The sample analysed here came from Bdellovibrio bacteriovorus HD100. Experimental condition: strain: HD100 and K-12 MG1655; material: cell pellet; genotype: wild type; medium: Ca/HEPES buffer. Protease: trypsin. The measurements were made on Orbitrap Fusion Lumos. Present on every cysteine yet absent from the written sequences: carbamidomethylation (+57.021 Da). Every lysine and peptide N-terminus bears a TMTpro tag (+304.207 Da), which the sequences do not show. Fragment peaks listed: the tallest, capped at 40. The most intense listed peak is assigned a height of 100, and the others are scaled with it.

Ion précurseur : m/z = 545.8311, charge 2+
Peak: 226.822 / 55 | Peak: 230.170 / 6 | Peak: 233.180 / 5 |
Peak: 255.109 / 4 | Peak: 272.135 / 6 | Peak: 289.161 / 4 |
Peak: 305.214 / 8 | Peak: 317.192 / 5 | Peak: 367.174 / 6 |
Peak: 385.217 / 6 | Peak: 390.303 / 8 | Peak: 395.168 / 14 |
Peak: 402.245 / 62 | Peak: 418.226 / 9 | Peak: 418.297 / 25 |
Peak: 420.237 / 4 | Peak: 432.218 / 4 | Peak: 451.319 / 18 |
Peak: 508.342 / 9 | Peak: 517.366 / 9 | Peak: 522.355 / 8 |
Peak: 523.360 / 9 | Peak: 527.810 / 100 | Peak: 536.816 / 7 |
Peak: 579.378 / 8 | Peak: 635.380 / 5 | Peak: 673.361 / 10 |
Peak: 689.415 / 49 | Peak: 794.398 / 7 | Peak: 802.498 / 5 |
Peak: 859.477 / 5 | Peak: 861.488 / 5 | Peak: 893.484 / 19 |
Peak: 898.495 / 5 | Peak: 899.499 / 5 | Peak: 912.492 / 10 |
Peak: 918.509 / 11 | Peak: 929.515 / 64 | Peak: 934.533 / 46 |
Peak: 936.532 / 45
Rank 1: IVGDINR - 85%
Modified residues: only the fixed ones
Matched intensity: 28%
Cleavages seen: 4 of 6
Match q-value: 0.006
Precursor neutral mass: 1089.648 Da
Matched peaks: 272.135 y2-NH3, 289.161 y2, 305.214 intact tag, 385.217 y3-NH3, 390.303 a1, 402.245 y3, 418.297 b1, 517.366 b2, 673.361 y6, 689.415 b4, 802.498 b5